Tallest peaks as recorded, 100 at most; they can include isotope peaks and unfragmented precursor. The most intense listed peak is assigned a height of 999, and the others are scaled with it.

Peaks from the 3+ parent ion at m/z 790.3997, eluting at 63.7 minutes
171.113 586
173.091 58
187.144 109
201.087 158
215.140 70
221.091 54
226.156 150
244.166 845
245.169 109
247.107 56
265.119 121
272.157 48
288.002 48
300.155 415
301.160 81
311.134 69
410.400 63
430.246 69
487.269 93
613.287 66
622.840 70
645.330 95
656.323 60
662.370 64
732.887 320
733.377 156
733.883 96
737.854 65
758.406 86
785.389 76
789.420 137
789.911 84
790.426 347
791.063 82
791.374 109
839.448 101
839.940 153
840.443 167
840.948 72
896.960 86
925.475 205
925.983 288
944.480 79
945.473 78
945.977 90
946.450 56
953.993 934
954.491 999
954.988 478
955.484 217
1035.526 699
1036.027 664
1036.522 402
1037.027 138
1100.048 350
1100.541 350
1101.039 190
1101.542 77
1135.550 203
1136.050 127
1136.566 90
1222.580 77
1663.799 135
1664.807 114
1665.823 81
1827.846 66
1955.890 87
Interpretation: VAEYGGNTLGYGSRSVLGTGWPK
Posterior probability: 0.99
Alternatives: -
Chemical formula: C106H161N29O33 | Precursor error: -1.6 ppm | Bond coverage: 14 of 22 | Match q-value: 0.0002 | Protein match: HECT domain E3 ubiquitin protein ligase 4 (Hectd4, E9Q2E4) | Taxon: Mus musculus | Order not fixed by the main ion series: T8-L9, G10-Y11, G12-V16, G18-T19, P22-K23
Fragment matches:
  954.49 y19++ 13C
  953.99 y19++
  244.17 y2
  1035.53 y20++
  1036.03 y20++ 13C
  171.11 b2
  954.99 y19++ 13C2
  300.16 b3
  1036.52 y20++ 13C2
  1100.05 y21++
  1100.54 y21++ 13C
  732.89 y14++
  925.98 y18++ 13C
  955.48 y19++ 13C3
  925.48 y18++
  1135.55 y22++
  1101.04 y21++ 13C2
  840.44 y16++ 13C
  201.09 int AE
  839.94 y16++
  226.16 y2-H2O
  1037.03 y20++ 13C3
  1136.05 y22++ 13C
  187.14 int TL-CO
  245.17 y2 13C
  645.33 y6
  487.27 y4
  758.41 y7
  896.96 y17++
  301.16 int GSR
  1101.54 y21++ 13C3
  840.95 y16++ 13C2
  215.14 int TL
  622.84 y12++
  430.25 y3
  173.09 int AE-CO
  221.09 int YG
  272.16 a3

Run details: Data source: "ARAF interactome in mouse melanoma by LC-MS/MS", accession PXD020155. The origin of the sample is Mus musculus. Sample details: strain: NRAS-mutated mouse melanoma cells; material: cultured melanoma cells; medium: HAM F-12 with 10% fetal bovine serum; extract: anti-ARAF immunoprecipitation, on-bead tryptic digest. Digestion was done with trypsin. Fragmentation was carried out by HCD, with Q Exactive HF-X as the instrument.